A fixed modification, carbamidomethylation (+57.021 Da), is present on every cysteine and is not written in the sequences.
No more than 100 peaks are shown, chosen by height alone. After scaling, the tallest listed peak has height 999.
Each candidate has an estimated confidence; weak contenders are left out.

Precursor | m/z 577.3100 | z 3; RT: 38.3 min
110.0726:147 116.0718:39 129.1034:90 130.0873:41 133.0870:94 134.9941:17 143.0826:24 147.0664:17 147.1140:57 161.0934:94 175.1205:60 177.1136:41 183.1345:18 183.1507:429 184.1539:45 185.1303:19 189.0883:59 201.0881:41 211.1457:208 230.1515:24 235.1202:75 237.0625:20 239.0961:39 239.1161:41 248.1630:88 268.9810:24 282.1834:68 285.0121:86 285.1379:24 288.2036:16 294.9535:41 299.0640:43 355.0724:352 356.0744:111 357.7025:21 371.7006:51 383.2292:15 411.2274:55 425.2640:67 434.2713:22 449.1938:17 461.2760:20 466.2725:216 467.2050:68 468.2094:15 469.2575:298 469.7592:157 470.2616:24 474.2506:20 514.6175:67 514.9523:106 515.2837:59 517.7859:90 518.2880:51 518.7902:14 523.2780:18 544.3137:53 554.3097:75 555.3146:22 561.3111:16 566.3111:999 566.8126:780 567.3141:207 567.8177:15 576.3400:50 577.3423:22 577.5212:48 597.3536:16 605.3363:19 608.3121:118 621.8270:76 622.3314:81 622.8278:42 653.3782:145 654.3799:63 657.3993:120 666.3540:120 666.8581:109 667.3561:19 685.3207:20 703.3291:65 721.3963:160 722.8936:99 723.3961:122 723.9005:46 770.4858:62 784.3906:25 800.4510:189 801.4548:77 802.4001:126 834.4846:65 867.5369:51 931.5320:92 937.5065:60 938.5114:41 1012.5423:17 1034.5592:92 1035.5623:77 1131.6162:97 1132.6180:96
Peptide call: TSPLAEPPHFVEHIR - 99%
Modified residues: none
Chemical formula: C79H120N22O22
Calculated mass: 1728.8948 Da
Precursor error: +7.7 ppm
Share of listed intensity explained: 67%
Organism: Homo sapiens
Stretches of unproven order: T1-S2, A5-E6
Peak labels:
* 175.1205 = y1
* 288.2036 = y2
* 425.2640 = y3
* 554.3097 = y4
* 653.3782 = y5
* 800.4510 = y6
* 937.5065 = y7
* 469.2575 = y7 2+
* 1034.5592 = y8
* 517.7859 = y8 2+
* 1131.6162 = y9
* 566.3111 = y9 2+
* 666.3540 = y11 2+
* 722.8936 = y12 2+
* 514.6175 = y13 3+
* 189.0883 = b2
* 621.8270 = y10-H2O 2+
* 161.0934 = a2
* 183.1507 = internal-PL-CO
* 185.1303 = internal-LA
* 201.0881 = internal-AE
* 211.1457 = internal-PL
* 235.1202 = internal-PH
* 282.1834 = internal-PLA
* 285.1379 = internal-HF
* 411.2274 = internal-PLAE
* 605.3363 = internal-PLAEPP
* 110.0726 = imm(H)
* 184.1539 = internal-PL-CO iso1
* 469.7592 = y7 2+ iso1
* 470.2616 = y7 2+ iso2
* 514.9523 = y13 3+ iso1
* 515.2837 = y13 3+ iso2
* 518.2880 = y8 2+ iso1
* 518.7902 = y8 2+ iso2
* 555.3146 = y4 iso1
* 566.8126 = y9 2+ iso1
* 567.3141 = y9 2+ iso2
* 567.8177 = y9 2+ iso3
* 622.3314 = y10-H2O 2+ iso1
* 622.8278 = y10-H2O 2+ iso2
* 654.3799 = y5 iso1
* 666.8581 = y11 2+ iso1
* 667.3561 = y11 2+ iso2
* 723.3961 = y12 2+ iso1
* 723.9005 = y12 2+ iso2
* 801.4548 = y6 iso1
* 938.5114 = y7 iso1
* 1035.5623 = y8 iso1
* 1132.6180 = y9 iso1

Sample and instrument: Species sampled: Homo sapiens. Frag. method: HCD.